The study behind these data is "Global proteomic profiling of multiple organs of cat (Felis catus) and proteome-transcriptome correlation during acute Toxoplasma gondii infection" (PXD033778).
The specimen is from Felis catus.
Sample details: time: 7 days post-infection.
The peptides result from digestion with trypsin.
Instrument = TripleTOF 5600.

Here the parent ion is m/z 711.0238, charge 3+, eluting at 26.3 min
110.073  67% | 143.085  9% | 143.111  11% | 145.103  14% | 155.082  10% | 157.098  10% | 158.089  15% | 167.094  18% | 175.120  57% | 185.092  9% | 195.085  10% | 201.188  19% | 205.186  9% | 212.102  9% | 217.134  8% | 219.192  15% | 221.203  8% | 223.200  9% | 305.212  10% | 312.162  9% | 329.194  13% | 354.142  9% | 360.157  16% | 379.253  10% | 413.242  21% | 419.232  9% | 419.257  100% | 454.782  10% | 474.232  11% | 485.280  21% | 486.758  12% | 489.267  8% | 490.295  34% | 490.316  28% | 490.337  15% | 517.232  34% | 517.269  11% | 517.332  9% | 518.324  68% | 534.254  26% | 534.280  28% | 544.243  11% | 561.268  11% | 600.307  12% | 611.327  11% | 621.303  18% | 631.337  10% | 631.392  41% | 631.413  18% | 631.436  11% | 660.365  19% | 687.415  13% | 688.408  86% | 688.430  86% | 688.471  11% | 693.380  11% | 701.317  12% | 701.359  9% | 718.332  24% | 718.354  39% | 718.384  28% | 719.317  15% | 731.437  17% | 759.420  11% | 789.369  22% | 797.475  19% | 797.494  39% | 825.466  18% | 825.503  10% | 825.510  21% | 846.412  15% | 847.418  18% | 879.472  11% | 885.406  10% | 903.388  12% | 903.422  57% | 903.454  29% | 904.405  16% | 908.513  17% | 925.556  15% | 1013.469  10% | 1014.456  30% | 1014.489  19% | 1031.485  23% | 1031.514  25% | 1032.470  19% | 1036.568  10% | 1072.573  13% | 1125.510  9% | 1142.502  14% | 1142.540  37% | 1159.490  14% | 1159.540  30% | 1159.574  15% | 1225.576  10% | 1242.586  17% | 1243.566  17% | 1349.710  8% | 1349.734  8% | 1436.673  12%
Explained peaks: 175.12 (y(1) +R), 621.30 (y(5)), 718.35 (y(6) +P), 846.41 (y(8) +GA), 903.42 (y(9) +G), 1031.49 (y(10) +Q), 1159.54 (y(11) +Q), 419.26 (b(1) +(+304.21)-N), 518.32 (b(2) +V), 631.41 (b(3) +L), 688.43 (b(4) +G), 825.50 (b(5) +H), 413.24 (b(5) 2+), 486.76 (b(6) 2+ +M(+15.99)), 517.23 (y(4)-NH3), 701.32 (y(6)-NH3), 885.41 (y(9)-H2O), 1013.47 (y(10)-H2O), 1014.46 (y(10)-NH3), 1142.54 (y(11)-NH3), 1242.59 (y(12)-CH4SO), 1436.67 (y(14)-CH4SO), 1349.73 (b(11)-CH4SO), 490.34 (a(2)), 797.49 (a(5)), 360.16 (internal PFD), 544.24 (internal PSPFD), 110.07 (H immonium), 305.21 (cleaved tag)
Best hit: (+304.21)-NVLGHM(+15.99)QQGGAPSPFDR
Posterior probability: 99%
Molecular formula: C84[13C]7H143N28[15N]O28S
Monoisotopic mass: 2130.0583 Da
Precursor mass error: -4.1 ppm
Bonds covered: 12 of 16
Protein match: ATP-dependent 6-phosphofructokinase (PFKP, A0ABI7YTJ9)
Protein's organism: Felis catus
Observed mass: 2130.050 Da
Residues whose order the peaks leave open: G10-A11, S13-D16